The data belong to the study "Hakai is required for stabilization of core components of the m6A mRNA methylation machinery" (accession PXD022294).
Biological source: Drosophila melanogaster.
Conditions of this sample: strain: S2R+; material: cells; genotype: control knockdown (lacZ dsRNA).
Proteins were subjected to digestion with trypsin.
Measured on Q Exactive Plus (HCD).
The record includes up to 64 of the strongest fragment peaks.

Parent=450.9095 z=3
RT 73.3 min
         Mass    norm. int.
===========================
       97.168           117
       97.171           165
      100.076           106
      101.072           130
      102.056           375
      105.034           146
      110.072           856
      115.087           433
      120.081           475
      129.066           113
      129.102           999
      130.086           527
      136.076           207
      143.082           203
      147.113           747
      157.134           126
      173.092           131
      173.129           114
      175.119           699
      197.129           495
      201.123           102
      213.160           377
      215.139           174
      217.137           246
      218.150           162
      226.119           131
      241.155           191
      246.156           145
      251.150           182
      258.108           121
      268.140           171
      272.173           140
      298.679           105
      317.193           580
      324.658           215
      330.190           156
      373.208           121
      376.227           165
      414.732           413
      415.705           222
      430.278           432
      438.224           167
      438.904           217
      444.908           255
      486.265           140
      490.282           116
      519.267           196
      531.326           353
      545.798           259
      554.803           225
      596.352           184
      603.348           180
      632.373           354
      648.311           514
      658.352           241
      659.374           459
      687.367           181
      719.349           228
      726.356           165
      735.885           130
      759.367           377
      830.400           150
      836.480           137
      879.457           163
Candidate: TRFNEATTLAAR
Reliability: very strong
Also possible: none in contention
Mass error: +1.1 ppm; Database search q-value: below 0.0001; From protein: Dystrophin, isoforms A/C/F/G/H (Dys, Q9VDW6); Position in protein: 1623-1634; Neutral mass: 1349.707 Da
Annotation: 102.056 is immonium E | 120.081 is immonium F | 175.119 is y1 | 246.156 is y2 | 317.193 is y3 | 324.658 is b5^2 | 430.278 is y4 | 444.908 is precursor-18^3 | 519.267 is b4 | 531.326 is y5 | 632.373 is y6 | 648.311 is b5 | 719.349 is b6